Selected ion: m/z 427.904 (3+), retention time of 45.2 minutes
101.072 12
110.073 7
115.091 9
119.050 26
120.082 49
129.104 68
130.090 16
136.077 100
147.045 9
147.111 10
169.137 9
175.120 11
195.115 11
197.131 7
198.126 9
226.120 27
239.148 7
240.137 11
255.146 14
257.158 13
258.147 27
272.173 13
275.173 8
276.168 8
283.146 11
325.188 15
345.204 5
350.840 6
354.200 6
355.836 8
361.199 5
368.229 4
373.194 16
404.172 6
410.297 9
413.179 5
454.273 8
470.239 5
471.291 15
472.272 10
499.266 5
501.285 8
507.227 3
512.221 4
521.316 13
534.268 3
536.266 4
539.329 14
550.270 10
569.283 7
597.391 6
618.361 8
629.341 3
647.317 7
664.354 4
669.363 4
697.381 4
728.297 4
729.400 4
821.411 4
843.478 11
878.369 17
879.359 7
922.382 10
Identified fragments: y1 +K = 147.111 | y2 +Q = 275.173 | y4 +PV = 471.291 | y5 +F = 618.361 | y7 +PQ = 843.478 | b5 = 664.354 | y1-H2O = 129.104 | y2-NH3 = 258.147 | y4-NH3 = 454.273 | y6-NH3 = 729.400 | b5-NH3 = 647.317 | a2 = 283.146 | int(PVQ) = 325.188 | int(PQFP) = 470.239 | int(FKPQ) = 501.285 | immonium Q = 101.072 | immonium F = 120.082 | immonium Y = 136.077
Possible sequences:
- YFKPQFPVQK	firm
Modified residues: none
Formula: C64H92N14O14
Calculated monoisotopic mass: 1280.6917 Da
Share of listed intensity explained: 47%
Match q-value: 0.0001
From protein: asparagine synthase (glutamine-hydrolyzing) (Cgl2196, Q8NNK1)
Taxon: Corynebacterium glutamicum
Order not shown by the fragments: Y1-K3, P4-Q5, P7-V8

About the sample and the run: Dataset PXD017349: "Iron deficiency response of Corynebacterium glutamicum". The biological material was derived from Corynebacterium glutamicum ATCC 13032. Experimental condition: strain: ATCC 13032; genotype: wild type; material: cells; medium: glucose minimal medium; time: late exponential phase; treatment: regular iron; dose: 36 µM iron. Proteins were proteolysed with trypsin. Source instrument: TripleTOF 6600.